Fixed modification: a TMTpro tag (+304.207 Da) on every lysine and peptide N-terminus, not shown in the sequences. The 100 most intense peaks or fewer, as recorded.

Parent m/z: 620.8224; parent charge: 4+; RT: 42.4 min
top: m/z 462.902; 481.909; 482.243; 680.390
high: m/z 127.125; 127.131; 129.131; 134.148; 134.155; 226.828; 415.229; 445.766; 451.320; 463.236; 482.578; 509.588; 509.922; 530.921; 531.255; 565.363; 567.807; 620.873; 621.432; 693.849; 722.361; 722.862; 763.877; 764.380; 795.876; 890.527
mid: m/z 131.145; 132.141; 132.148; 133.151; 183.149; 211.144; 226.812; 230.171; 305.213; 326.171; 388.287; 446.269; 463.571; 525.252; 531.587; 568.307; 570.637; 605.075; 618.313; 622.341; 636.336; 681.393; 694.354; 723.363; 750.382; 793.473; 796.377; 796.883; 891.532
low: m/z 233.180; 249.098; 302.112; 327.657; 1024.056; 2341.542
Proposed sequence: GDRTEIGTHDGM(+15.99)PLDNK [confident]
Chemical formula: C91[13C]14H172N26[15N]4O36S
Calculated mass: 2479.2622 Da
Precursor error: -0.7 ppm
Bond coverage: 9 of 16
Neutral mass: 2479.260 Da
Order not fixed by the main ion series: G1-T8
Fragment matches: 127.125 is reporter ion, 127.131 is reporter ion, 129.131 is reporter ion, 131.145 is reporter ion, 132.141 is reporter ion, 132.148 is reporter ion, 133.151 is reporter ion, 134.148 is reporter ion, 134.155 is reporter ion, 183.149 is PL-CO internal, 211.144 is PL internal, 305.213 is cleaved tag, 326.171 is PLD internal, 445.766 is y5^2+, 446.269 is y5^2+ 13C, 451.320 is y1, 462.902 is b10^3+, 463.236 is b10^3+ 13C, 463.571 is b10^3+ 13C2, 481.909 is b11^3+, 482.243 is b11^3+ 13C, 482.578 is b11^3+ 13C2, 530.921 is b12^3+, 531.255 is b12^3+ 13C, 531.587 is b12^3+ 13C2, 565.363 is y2, 567.807 is b8^2+, 568.307 is b8^2+ 13C, 636.336 is b9^2+, 680.390 is y3, 681.393 is y3 13C, 693.849 is b10^2+, 694.354 is b10^2+ 13C, 722.361 is b11^2+, 722.862 is b11^2+ 13C, 723.363 is b11^2+ 13C2, 793.473 is y4, 795.876 is b12^2+, 796.377 is b12^2+ 13C, 796.883 is b12^2+ 13C2, 890.527 is y5, 891.532 is y5 13C

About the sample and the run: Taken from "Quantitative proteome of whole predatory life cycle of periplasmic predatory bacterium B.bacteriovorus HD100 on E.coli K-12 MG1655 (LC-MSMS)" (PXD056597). Material from Bdellovibrio bacteriovorus HD100 was analysed. Digestion enzyme: trypsin. MS instrument: Orbitrap Fusion Lumos.